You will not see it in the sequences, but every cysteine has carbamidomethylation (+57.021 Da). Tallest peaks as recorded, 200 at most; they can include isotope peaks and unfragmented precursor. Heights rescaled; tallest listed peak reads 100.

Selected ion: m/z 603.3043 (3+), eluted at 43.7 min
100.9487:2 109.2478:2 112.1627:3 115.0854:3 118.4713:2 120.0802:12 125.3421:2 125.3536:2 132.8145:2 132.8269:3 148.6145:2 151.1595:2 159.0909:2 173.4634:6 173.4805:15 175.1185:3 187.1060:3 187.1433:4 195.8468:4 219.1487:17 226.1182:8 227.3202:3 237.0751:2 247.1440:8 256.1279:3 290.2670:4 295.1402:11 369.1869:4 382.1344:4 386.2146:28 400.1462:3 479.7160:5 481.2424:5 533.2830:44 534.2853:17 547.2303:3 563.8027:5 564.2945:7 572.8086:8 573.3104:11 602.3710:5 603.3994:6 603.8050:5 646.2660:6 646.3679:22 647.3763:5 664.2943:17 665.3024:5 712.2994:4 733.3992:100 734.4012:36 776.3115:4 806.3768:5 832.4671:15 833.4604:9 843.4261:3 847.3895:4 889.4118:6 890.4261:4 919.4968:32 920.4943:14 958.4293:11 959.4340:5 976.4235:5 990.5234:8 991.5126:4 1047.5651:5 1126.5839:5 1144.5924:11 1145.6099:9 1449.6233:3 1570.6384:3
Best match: VFSDGSAPQSVSLFPNR [confident]
Mods: none
Explained intensity: 69%
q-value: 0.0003
Source protein: Proteasome interacting protein (txc1, B6K5L4)
Protein positions: 87-103
Precursor neutral mass: 1806.891 Da
Ion assignments: 175.1185 is y_1; 386.2146 is y_3; 533.2830 is y_4; 646.3679 is y_5; 733.3992 is y_6; 832.4671 is y_7; 919.4968 is y_8; 1047.5651 is y_9; 572.8086 is y_10²⁺; 247.1440 is b_2; 664.2943 is b_7; 889.4118 is b_9; 369.1869 is y_3-NH3; 563.8027 is y_10-H2O²⁺; 564.2945 is y_10-NH3²⁺; 958.4293 is b_10-H2O; 219.1487 is a_2; 187.1060 is SV internal; 226.1182 is PQ internal; 256.1279 is SAP internal; 120.0802 is Imm-F; 534.2853 is y_4 13C; 573.3104 is y_10²⁺ 13C; 647.3763 is y_5 13C; 665.3024 is b_7 13C; 734.4012 is y_6 13C; 920.4943 is y_8 13C; 959.4340 is b_10-H2O 13C

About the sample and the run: Derived from Schizosaccharomyces japonicus. Conditions of this sample: material: vegetative cells; genotype: Pab2-TurboID fusion; treatment: bait: Pab2-TurboID proximity labeling; extract: streptavidin enrichment of biotinylated proteins. Peptides were produced with trypsin as the protease. Spectra were recorded on Orbitrap Fusion using HCD fragmentation.